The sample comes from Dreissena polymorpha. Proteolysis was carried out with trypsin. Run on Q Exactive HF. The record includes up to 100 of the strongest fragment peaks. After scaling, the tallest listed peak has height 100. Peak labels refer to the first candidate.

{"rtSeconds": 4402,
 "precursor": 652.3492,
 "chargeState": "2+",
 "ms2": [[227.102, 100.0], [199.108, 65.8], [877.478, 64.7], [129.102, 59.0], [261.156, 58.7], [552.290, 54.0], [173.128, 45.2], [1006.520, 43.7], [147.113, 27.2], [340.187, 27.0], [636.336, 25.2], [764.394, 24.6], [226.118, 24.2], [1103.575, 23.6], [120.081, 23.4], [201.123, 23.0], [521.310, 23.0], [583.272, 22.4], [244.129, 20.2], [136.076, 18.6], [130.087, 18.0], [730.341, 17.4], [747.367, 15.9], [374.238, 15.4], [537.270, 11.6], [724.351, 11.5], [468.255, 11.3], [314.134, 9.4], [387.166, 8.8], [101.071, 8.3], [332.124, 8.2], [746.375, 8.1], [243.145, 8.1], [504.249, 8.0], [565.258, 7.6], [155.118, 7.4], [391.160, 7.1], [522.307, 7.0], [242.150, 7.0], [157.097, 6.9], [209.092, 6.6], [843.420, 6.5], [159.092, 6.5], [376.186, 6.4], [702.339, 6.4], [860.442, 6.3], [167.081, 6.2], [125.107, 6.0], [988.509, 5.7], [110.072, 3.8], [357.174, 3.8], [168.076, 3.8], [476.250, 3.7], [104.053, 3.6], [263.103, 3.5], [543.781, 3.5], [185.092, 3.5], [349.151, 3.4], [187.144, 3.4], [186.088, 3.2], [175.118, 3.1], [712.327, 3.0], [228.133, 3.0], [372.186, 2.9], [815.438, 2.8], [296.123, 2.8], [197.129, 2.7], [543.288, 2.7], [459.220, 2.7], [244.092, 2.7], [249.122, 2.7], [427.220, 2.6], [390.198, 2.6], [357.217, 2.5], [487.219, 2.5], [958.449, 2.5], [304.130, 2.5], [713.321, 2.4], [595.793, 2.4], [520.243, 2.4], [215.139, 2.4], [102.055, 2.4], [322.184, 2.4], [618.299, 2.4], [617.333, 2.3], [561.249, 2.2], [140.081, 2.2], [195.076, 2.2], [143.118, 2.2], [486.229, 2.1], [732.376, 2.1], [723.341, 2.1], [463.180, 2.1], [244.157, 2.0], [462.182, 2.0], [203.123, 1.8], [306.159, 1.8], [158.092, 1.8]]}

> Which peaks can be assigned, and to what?
y1 +K 147.113; y2 +N 261.156; y3 +L 374.238; y4 +F 521.310; y5 +D 636.336; y6 +Q 764.394; y7 +L 877.478; y8 +E 1006.520; y9 +P 1103.575; y9²⁺ 552.290; b2 +LS 201.123; b4 +PE 427.220; y1-H2O 129.102; y1-NH3 130.087; y2-H2O 243.145; y2-NH3 244.129; y3-NH3 357.217; y6-NH3 747.367; y8-H2O 988.509; y9-H2O²⁺ 543.288; y9-NH3²⁺ 543.781; a2 173.128; int SP-CO 157.097; int SP-H2O 167.081; int SP 185.092; int PE-CO 199.108; int PE-H2O 209.092; int PE 227.102; int LN 228.133; int LQ 242.150; int QD 244.092; int DF 263.103; int SPE-H2O 296.123; int SPE 314.134; int PEL 340.187; int LQD 357.174; int DFL 376.186; int QDF 391.160; int LQDF 504.249; int PELQD 583.272; int PELQDF 730.341; imm. Q 101.071; imm. E 102.055; imm. F 120.081

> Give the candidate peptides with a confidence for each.
LSPELQDFLNK, confident, 99%

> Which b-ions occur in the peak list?
b2 and b4.